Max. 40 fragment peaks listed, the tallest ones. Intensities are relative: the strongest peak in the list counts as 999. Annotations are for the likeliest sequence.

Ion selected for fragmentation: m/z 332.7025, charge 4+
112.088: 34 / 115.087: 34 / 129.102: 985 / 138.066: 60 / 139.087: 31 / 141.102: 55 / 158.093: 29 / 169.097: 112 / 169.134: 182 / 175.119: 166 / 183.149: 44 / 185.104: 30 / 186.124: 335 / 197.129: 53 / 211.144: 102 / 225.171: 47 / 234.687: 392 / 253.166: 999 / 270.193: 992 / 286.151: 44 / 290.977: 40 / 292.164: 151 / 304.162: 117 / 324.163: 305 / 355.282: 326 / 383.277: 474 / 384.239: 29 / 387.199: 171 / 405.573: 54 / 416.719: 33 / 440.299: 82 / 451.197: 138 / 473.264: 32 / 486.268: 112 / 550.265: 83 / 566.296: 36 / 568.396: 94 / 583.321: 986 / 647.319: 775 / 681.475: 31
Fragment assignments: 112.09 -> R-NH3 immonium | 158.09 -> y1-NH3 | 169.13 -> internal-PV-CO | 175.12 -> y1 | 186.12 -> internal-GK | 197.13 -> internal-PV | 253.17 -> b2-NH3 | 270.19 -> b2 | 286.15 -> y2-H2O | 292.16 -> y5-CH4SO^2+ | 304.16 -> y2 | 324.16 -> y5^2+ | 355.28 -> a3 | 383.28 -> b3 | 387.20 -> y3-CH4SO | 405.57 -> y10^3+ | 416.72 -> y7^2+ | 440.30 -> internal-RILG | 451.20 -> y3 | 473.26 -> y8^2+ | 486.27 -> y4-CH4SO | 550.27 -> y4 | 583.32 -> y5-CH4SO | 647.32 -> y5 | 681.48 -> b6
Proposed sequence: LRILGKPVM[Oxidation]ER
Reliability: 99%
Other possibilities: none in contention
Monoisotopic mass: 1326.7806 Da; Precursor error: +0.2 ppm; Protein's organism: Homo sapiens; Residues the ladder does not order: G5-K6

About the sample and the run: organism=Homo sapiens. For these spectra the fragmentation method was HCD.